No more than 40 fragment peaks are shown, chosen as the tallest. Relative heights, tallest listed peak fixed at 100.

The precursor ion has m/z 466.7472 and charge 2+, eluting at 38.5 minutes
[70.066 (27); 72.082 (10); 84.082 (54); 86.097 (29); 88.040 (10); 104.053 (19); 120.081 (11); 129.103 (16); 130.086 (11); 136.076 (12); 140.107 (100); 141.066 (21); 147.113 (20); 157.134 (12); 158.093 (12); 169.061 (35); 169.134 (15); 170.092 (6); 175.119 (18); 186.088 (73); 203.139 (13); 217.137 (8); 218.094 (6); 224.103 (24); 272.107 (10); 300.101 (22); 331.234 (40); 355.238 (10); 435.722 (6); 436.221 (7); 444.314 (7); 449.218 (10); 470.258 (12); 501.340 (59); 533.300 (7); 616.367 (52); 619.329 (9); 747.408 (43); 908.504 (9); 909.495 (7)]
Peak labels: {"147.113": "y1+ +K", "331.234": "y2+ +K[Propionyl]", "444.314": "y3+ +L", "501.340": "y4+ +G", "616.367": "y5+ +D", "747.408": "y6+ +M", "186.088": "b2+ +AN", "129.103": "y1-H2O+", "130.086": "y1-NH3+", "169.061": "b2-NH3+", "300.101": "b3-NH3+", "158.093": "a2+", "470.258": "int(DGLK[Propionyl])", "84.082": "K-NH3 immonium", "86.097": "L/I immonium", "88.040": "D immonium", "104.053": "M immonium"}
Peptide: ANMDGLK[Propionyl]K, 90%
Mods: propionylation on K7; Elemental formula: C39H69N11O13S; Precursor mass error: +0.2 ppm; Explained intensity: 59%; Cleavages seen: 6 of 7; Protein match: Signal recognition particle 14 kDa protein (SRP14, P37108); Residues: 89-96; Species: Homo sapiens; Neutral mass: 931.480 Da; Order not shown by the fragments: A1-N2

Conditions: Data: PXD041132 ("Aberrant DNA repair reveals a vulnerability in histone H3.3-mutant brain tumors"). The sample is from Homo sapiens. The sample: strain: U2OS; material: cells (histone gel bands from total extract). The protease here was trypsin. Instrument = Q Exactive HF; fragmentation = HCD.